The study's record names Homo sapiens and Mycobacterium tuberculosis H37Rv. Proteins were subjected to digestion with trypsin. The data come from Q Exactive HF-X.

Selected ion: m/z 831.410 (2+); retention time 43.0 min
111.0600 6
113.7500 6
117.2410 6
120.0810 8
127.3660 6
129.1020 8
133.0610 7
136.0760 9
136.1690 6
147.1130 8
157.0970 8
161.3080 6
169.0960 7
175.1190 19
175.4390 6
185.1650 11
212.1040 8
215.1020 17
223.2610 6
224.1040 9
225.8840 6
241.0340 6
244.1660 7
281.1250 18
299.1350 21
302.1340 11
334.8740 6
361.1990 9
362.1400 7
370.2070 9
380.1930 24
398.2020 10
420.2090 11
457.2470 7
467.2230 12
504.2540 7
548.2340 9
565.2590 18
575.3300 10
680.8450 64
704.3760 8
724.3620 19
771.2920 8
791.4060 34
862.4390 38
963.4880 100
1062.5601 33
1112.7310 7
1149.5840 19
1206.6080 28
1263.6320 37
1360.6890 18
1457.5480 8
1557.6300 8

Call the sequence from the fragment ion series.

Precursor at m/z 831.410 and 2+, hence neutral mass 1660.805 Da.

The y ladder begins at 19.018 (water plus a proton) and is read from the C-terminus:
y1 175.1190: +156.1012 = R
y2 361.1990: +186.0800 = W
y4 575.3300: +214.1310 = a gap (could be L/I + T, in either order)
y5 704.3760: +129.0460 = E
y6 791.4060: +87.0300 = S
y7 862.4390: +71.0330 = A
y8 963.4880: +101.0490 = T
y9 1062.5601: +99.0721 = V
y10 1149.5840: +87.0239 = S
y11 1206.6080: +57.0240 = G
y12 1263.6320: +57.0240 = G
y13 1360.6890: +97.0570 = P
Difference between MH+ and the last y ion: 301.12 = a gap (could be D + W, in either order)

We read the b series from the N-terminus, starting from a proton (1.007):
b2 215.1020: +214.0947 = a gap (could be D + V, in either order)
b3 302.1340: +87.0320 = S

That gives (214.0947 Da)SPGGSVTASE(214.1310 Da)WR; these steps do not settle the rest.

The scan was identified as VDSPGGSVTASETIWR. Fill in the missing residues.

214.0947: VD, 214.095 by calculation
214.1310: TI, 214.132 by calculation
Total: 1660.806 Da calculated, 1660.805 Da from the precursor.

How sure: 0.99
Ion assignments: 963.49 is y8 | 680.85 is y13++ | 862.44 is y7 | 1263.63 is y12 | 791.41 is y6 | 1062.56 is y9 | 1206.61 is y11 | 299.14 is int SPGG | 175.12 is y1 | 1149.58 is y10 | 724.36 is y14++ | 1360.69 is y13 | 215.10 is b2 | 302.13 is b3 | 398.20 is int PGGSV | 575.33 is y4 | 361.20 is y2 | 704.38 is y5 | 212.10 is int PGG